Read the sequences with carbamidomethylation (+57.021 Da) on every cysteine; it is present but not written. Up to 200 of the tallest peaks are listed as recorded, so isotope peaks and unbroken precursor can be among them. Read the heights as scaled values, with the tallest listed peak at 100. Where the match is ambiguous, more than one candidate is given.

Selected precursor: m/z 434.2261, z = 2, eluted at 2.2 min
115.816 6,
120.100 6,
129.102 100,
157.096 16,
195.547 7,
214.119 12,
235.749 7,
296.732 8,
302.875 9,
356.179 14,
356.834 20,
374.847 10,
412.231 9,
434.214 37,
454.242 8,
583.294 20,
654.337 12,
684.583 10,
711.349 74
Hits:
1. GVGAGNHGAK: 0.90
Molecular formula: C35H58N14O12
Calculated mass: 866.4359 Da
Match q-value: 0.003
Observed mass: 866.438 Da
Fragment matches: a2 129.102, b2 157.096, b3 214.119, y8++ 356.179, y4 412.231, y6 583.294, y7 654.337, y8 711.349

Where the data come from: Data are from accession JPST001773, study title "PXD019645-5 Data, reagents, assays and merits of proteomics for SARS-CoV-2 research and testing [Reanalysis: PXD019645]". Protease used: trypsin. Source instrument: Orbitrap Fusion Lumos.